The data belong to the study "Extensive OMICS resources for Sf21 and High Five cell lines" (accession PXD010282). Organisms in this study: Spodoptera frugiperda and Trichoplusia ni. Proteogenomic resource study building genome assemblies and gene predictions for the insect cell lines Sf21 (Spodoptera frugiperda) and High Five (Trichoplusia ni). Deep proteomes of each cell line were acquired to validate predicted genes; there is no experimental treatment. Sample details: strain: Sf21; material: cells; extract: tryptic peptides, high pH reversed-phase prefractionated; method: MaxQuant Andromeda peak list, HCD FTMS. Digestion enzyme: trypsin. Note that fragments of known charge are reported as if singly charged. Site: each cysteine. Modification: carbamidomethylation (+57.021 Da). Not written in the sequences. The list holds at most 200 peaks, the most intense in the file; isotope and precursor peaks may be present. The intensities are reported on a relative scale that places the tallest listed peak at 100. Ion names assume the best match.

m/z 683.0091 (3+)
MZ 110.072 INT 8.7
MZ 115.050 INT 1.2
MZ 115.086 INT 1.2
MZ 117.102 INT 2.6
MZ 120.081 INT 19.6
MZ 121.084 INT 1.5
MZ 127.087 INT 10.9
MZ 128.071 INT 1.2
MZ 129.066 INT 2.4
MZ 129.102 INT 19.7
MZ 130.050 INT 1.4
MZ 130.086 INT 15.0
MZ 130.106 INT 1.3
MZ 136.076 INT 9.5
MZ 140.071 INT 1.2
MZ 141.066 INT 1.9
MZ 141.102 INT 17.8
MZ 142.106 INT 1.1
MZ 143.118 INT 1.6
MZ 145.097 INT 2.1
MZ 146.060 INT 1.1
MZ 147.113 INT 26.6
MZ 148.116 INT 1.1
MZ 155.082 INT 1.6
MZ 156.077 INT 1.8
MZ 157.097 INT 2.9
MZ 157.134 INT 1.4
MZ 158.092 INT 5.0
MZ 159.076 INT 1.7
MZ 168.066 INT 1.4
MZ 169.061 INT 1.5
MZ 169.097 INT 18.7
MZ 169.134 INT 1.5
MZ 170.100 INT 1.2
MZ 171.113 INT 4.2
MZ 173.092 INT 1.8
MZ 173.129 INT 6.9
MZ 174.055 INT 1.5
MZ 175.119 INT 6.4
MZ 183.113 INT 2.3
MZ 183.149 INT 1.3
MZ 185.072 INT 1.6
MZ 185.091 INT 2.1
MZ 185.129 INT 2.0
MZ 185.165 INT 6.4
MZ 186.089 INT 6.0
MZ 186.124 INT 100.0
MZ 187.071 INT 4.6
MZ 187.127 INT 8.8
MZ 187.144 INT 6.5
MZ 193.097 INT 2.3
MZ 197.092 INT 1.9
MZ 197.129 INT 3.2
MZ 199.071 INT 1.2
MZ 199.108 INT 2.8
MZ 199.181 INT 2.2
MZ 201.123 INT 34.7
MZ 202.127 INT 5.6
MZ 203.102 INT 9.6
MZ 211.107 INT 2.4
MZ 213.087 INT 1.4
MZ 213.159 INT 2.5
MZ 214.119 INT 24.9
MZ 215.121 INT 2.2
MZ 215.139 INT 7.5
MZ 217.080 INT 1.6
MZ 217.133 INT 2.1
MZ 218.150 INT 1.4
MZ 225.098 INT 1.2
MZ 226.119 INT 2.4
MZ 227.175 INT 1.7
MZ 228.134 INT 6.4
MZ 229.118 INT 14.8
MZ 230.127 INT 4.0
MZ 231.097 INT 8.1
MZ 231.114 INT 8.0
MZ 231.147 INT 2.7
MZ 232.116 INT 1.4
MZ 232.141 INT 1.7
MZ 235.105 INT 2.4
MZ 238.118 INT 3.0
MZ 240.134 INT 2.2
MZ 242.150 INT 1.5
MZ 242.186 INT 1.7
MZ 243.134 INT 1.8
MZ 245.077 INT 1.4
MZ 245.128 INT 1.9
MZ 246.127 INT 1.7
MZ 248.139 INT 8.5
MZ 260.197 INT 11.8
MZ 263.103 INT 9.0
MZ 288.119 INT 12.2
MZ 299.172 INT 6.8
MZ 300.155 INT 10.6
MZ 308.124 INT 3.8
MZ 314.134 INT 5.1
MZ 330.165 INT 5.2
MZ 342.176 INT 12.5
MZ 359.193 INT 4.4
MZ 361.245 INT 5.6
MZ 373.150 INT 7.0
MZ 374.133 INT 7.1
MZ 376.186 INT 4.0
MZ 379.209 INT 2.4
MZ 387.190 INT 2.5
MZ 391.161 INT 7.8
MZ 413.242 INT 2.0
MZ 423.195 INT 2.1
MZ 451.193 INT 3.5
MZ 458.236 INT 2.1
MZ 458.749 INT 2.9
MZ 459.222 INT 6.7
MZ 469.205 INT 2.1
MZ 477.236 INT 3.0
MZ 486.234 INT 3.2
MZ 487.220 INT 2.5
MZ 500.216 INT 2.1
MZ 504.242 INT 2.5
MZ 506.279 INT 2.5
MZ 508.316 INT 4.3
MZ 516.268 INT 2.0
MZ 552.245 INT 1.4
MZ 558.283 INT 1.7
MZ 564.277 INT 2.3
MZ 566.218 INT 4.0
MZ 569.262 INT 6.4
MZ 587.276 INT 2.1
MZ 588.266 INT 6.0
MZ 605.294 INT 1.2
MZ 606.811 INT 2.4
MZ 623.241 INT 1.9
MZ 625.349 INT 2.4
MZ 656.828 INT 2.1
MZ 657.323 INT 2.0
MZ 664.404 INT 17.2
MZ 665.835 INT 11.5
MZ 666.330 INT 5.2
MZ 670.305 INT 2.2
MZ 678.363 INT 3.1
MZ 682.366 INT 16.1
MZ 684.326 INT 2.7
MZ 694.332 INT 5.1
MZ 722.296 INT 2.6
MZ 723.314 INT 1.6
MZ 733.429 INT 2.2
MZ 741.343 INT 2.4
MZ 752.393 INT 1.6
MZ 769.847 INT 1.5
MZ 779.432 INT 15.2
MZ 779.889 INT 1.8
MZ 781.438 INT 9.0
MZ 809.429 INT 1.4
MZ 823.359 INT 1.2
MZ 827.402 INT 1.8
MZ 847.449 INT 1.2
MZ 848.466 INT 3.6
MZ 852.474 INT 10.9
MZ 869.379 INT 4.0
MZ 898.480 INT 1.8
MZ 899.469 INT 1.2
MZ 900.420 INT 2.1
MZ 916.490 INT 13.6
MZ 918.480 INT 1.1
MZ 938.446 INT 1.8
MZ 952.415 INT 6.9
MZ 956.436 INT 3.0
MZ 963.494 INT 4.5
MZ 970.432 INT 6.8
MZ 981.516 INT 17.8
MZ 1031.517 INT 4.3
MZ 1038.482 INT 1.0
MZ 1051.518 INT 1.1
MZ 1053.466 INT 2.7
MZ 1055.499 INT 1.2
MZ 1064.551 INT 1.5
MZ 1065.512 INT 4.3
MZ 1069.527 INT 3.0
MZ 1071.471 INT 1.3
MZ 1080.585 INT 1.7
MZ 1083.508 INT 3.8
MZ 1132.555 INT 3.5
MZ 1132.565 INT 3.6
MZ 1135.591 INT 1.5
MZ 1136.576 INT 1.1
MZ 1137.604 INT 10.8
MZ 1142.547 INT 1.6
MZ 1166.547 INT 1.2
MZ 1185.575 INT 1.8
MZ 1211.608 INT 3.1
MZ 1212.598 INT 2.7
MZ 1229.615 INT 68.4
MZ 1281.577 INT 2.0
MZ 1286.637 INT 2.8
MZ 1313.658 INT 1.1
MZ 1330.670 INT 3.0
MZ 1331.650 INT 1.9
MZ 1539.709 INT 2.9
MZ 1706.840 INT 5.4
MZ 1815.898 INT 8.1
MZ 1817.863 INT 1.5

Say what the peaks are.
147.113 = y1 | 260.197 = y2 | 361.245 = y3 | 508.316 = y4 | 664.404 = y6 | 779.432 = y7 | 916.490 = y8 | 458.749 = y8^2 | 1031.517 = y9 | 1132.565 = y10 | 1229.615 = y11 | 1330.670 = y12 | 665.835 = y12^2 | 779.889 = y14^2 | 214.119 = b2 | 342.176 = b3 | 1539.709 = b14 | 129.102 = y1-H2O | 130.086 = y1-NH3 | 242.186 = y2-H2O | 898.480 = y8-H2O | 899.469 = y8-NH3 | 1211.608 = y11-H2O | 656.828 = y12-H2O^2 | 1815.898 = y16-H2O | 197.092 = b2-NH3 | 186.124 = a2 | 157.097 = int GV | 171.113 = int TP-CO | 187.144 = int IT-CO | 197.129 = int IT-H2O | 199.071 = int TD-H2O | 199.108 = int TP | 201.123 = int DI-CO | 215.139 = int IT | 217.080 = int TD | 228.134 = int VQ | 229.118 = int DI | 263.103 = int FD | 300.155 = int TPT | 314.134 = int PTD | 330.165 = int DIT | 376.186 = int FDI | 391.161 = int QFD | 413.242 = int ITPT | 451.193 = int PTDH | 477.236 = int FDIT | 566.218 = int PTDHN(deam) | 623.241 = int PTDHN(deam)G | 110.072 = imm(H) | 120.081 = imm(F) | 121.084 = imm(F) 13C | 130.106 = y1-H2O 13C | 148.116 = y1 13C | 187.127 = a2 13C | 202.127 = int DI-CO 13C | 215.121 = b2 13C | 657.323 = y12-H2O^2 13C

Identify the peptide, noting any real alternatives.
NVQFDITPTDHN(deam)GVFTIK
Chance of being right: 99%

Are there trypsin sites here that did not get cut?
No missed sites.